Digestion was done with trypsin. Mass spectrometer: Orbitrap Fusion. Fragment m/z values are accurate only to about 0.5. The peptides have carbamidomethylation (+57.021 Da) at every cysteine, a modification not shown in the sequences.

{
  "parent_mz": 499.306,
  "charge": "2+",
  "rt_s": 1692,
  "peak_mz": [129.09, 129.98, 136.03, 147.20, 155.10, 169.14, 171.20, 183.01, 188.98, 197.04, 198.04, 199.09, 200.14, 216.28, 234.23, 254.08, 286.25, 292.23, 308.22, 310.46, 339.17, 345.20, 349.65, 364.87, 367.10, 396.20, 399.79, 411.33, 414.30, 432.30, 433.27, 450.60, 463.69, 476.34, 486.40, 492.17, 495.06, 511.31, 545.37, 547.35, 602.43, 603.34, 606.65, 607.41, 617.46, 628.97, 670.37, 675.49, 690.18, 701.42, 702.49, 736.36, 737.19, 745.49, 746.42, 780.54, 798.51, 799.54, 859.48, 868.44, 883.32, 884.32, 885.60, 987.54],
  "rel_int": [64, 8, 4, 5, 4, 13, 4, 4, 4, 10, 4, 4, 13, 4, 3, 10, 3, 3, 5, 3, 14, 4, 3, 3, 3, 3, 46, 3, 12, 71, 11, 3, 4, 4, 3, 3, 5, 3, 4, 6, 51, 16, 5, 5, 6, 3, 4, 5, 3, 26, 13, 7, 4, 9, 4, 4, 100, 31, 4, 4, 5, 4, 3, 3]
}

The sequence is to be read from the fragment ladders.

At charge 2+, a precursor m/z of 499.306 gives a neutral mass of 996.597 Da.

y ladder (C-terminus first), start = water + proton (19.018):
y1 147.20: +128.18 = K/Q
y2 234.23: +87.03 = S
y4 432.30: +198.07 = a mass that would fit P + T, or V + V
y5 545.37: +113.07 = L/I
y6 602.43: +57.06 = G
y7 701.42: +98.99 = V
y8 798.51: +97.09 = P
Between the last y ion and the whole peptide (MH+): 199.09 = a mass that would fit A + K/Q

These singly charged ions give only part of the sequence: <199.09>PVGL<198.07>S(K/Q). Leu and Ile weigh the same, so both are written L.

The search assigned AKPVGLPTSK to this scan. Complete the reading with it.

199.09 = AK (calculated 199.132)
198.07 = PT (calculated 198.100)
Its calculated mass is 996.597 Da, and the precursor gives 996.597.

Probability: 0.99
Interpreted peaks: y1-H2O = 129.09, y1 = 147.20, b2 = 200.14, y2-H2O = 216.28, y2 = 234.23, y8 2+ = 399.79, y4-H2O = 414.30, y4 = 432.30, y4 13C = 433.27, y5 = 545.37, y6 = 602.43, y6 13C = 603.34, y7 = 701.42, y7 13C = 702.49, y8-H2O = 780.54, y8 = 798.51, y8 13C = 799.54